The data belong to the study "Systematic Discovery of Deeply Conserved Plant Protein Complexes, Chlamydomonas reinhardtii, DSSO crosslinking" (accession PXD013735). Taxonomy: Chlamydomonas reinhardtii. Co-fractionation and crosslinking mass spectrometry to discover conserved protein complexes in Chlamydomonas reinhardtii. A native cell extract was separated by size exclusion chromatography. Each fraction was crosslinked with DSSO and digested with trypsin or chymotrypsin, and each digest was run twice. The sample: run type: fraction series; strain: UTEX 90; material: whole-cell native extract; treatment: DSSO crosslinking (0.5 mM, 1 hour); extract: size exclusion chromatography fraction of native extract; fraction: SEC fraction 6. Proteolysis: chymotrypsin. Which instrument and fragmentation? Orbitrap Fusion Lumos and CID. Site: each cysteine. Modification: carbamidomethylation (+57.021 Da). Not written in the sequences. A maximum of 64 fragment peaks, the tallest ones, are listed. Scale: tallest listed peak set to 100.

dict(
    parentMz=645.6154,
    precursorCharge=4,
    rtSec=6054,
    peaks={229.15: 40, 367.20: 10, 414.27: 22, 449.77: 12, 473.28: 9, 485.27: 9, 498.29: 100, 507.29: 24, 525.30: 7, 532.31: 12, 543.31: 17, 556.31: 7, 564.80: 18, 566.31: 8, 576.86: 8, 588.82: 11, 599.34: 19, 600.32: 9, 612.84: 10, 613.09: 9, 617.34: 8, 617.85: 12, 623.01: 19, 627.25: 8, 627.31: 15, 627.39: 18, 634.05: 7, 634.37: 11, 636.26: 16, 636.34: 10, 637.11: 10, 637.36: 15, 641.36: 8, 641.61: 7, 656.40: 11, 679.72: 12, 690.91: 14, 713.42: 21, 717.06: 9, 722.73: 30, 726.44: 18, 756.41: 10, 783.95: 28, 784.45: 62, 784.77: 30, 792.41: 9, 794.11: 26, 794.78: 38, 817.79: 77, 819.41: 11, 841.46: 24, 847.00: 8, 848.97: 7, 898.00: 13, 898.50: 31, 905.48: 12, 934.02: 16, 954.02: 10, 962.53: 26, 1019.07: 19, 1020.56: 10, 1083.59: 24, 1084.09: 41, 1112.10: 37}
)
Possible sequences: {"KAITNKEIDDAIDRIVAGLEGKPL": "secure, 99%"}
Elemental formula: C113H195N31O37 | Calculated monoisotopic mass: 2578.4330 Da | Precursor mass error: -0.2 ppm | Explained intensity: 61% | Bonds covered: 20 of 23 | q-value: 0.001 | Protein: AAA+ ATPase domain-containing protein (CHLRE_17g720050v5, A8J6C7) | Residues: 442-465 | Protein's organism: Chlamydomonas reinhardtii | Neutral mass: 2578.432 Da | Residues whose order the peaks leave open: N5-K6, R14-I15, P23-L24
Assignments: 229.15: y2+; 414.27: b4+; 449.77: b8++; 485.27: internal-NKEI; 507.29: b9++; 525.30: y5-H2O+; 543.31: y5+; 564.80: b10++; 566.31: b15+++; 576.86: y11++; 599.34: b16+++; 600.32: b11++; 623.01: b17+++; 634.37: y12++; 641.36: precursor-NH3++++; 641.61: precursor-NH3++++ isotope; 656.40: b6+; 679.72: b19+++; 690.91: y13++; 713.42: y7+; 722.73: b20+++; 726.44: y14++; 756.41: y21+++; 783.95: y15++; 794.11: y22+++; 817.79: y23+++; 841.46: y16++; 848.97: b15++; 898.00: y17++; 898.50: b16++; 934.02: b17++; 954.02: b18-NH3++; 962.53: b18++; 1019.07: b19++; 1083.59: b20++; 1084.09: b20++ isotope; 1112.10: b21++